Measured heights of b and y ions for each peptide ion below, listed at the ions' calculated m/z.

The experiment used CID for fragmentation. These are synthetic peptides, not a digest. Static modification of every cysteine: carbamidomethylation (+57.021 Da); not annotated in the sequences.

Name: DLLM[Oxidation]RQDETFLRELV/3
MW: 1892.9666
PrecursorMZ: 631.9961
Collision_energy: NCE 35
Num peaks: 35
229.118 18 b2
231.170 10 y2
315.203 2 y5 2+
323.173 1 b5 2+
342.202 17 b3
360.213 6 y3
387.202 5 b6 2+
388.737 21 y6 2+
439.261 20 y7 2+
444.716 20 b7 2+
489.238 13 b4
509.237 68 b8 2+
516.314 80 y4
559.761 89 b9 2+
561.295 6 y9 2+
625.325 1 y10 2+
629.398 1 y5
645.339 6 b5
689.837 48 b11 2+
703.375 24 y11 2+
767.888 119 b12 2+
773.397 11 b6
776.466 125 y6
776.893 125 y12 2+
832.409 661 b13 2+
833.435 203 y13 2+
877.514 52 y7
888.951 999 b14 2+
889.977 177 y14 2+
1006.557 8 y8
1017.467 21 b8
1118.515 17 b9
1121.584 4 y9
1249.642 1 y10
1265.583 2 b10

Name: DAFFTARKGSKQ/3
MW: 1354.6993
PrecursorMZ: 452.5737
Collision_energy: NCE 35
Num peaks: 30
138.089 1 y2 2+
147.076 16 y1
187.071 69 b2
210.116 1 y4 2+
274.164 2 y5 2+
275.171 2 y2
334.140 47 b3
352.214 6 y6 2+
362.203 2 y3
387.733 32 y7 2+
405.201 3 b7 2+
419.225 22 y4
438.257 253 y8 2+
469.248 1 b8 2+
481.208 5 b4
497.759 2 b9 2+
511.791 385 y9 2+
541.275 5 b10 2+
547.320 13 y5
582.256 4 b5
585.325 999 y10 2+
605.322 151 b11 2+
620.844 13 y11 2+
653.293 1 b6
703.421 1 y6
774.458 1 y7
809.394 2 b7
875.506 1 y8
937.489 1 b8
1022.574 1 y9

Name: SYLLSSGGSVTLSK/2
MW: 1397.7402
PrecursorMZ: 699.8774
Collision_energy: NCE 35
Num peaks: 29
234.145 52 y2
251.103 136 b2
346.203 36 y7 2+
347.229 38 y3
364.187 422 b3
418.230 19 y9 2+
448.277 135 y4
461.746 7 y10 2+
477.271 240 b4
518.288 45 y11 2+
547.345 54 y5
564.303 242 b5
574.830 266 y12 2+
634.377 74 y6
651.335 131 b6
656.361 19 y13 2+
691.398 579 y7
708.356 16 b7
748.420 431 y8
765.378 28 b8
835.452 688 y9
852.410 20 b9
922.484 999 y10
951.478 54 b10
1035.568 346 y11
1052.526 40 b11
1148.652 86 y12
1165.610 83 b12
1252.642 45 b13

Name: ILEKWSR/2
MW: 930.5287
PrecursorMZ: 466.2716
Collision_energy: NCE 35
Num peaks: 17
175.119 23 y1
227.175 237 b2
242.660 1 b4 2+
262.151 72 y2
288.666 32 y4 2+
335.700 7 b5 2+
353.188 152 y5 2+
356.218 58 b3
379.216 1 b6 2+
409.730 543 y6 2+
448.230 440 y3
484.313 17 b4
576.325 345 y4
670.392 37 b5
705.368 999 y5
757.424 23 b6
818.452 100 y6

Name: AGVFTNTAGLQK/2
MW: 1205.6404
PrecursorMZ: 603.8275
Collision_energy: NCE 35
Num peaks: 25
228.134 169 b3
275.171 92 y2
309.184 1 y6 2+
366.206 2 y7 2+
375.203 141 b4
388.255 94 y3
416.730 13 y8 2+
445.277 545 y4
476.250 151 b5
490.264 669 y9 2+
516.314 310 y5
539.798 254 y10 2+
568.309 68 y11 2+
590.293 75 b6
617.362 262 y6
691.341 72 b7
731.405 651 y7
762.378 138 b8
819.400 46 b9
832.452 999 y8
932.484 139 b10
979.521 760 y9
1060.542 180 b11
1078.589 14 y10
1135.611 2 y11

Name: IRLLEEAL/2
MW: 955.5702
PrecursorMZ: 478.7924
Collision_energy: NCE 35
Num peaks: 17
203.139 296 y2
248.684 4 b4 2+
270.192 82 b2
313.205 16 b5 2+
332.182 131 y3
377.727 57 b6 2+
383.277 62 b3
413.245 999 b7 2+
422.250 82 y7 2+
461.224 640 y4
496.361 321 b4
574.308 12 y5
625.403 227 b5
687.392 119 y6
754.446 543 b6
825.483 860 b7
843.493 28 y7